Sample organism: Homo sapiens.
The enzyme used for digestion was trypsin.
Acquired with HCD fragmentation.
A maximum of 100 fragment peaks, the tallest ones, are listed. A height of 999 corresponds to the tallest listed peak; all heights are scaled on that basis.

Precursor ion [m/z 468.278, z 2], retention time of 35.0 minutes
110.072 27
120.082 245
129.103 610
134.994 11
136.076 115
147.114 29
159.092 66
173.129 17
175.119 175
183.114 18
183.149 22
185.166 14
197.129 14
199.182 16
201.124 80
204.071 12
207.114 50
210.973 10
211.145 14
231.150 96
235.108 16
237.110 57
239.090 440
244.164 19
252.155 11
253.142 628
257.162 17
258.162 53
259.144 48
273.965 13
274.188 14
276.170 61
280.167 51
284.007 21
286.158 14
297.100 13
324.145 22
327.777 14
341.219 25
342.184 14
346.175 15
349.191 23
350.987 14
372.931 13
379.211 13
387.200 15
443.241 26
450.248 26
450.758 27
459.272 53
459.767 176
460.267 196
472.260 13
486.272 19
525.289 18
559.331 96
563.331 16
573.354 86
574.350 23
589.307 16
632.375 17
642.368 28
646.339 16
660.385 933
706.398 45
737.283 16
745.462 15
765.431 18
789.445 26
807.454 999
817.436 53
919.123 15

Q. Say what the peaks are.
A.
- 175.119: y1
- 274.188: y2
- 460.267: y3
- 573.354: y4
- 660.385: y5
- 807.454: y6
- 276.170: b2
- 257.162: y2-NH3
- 443.241: y3-NH3
- 642.368: y5-H2O
- 789.445: y6-H2O
- 258.162: b2-H2O
- 259.144: b2-NH3
- 346.175: b3-NH3
- 459.272: p-H2O 2+
- 459.767: p-NH3 2+
- 173.129: internal SL-CO
- 183.114: internal SL-H2O
- 201.124: internal SL
- 207.114: internal FS-CO
- 235.108: internal FS
- 286.158: internal WV
- 486.272: internal SLWV
- 120.082: imm. F
- 159.092: imm. W

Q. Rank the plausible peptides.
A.
1. KFSLWVR (near certain)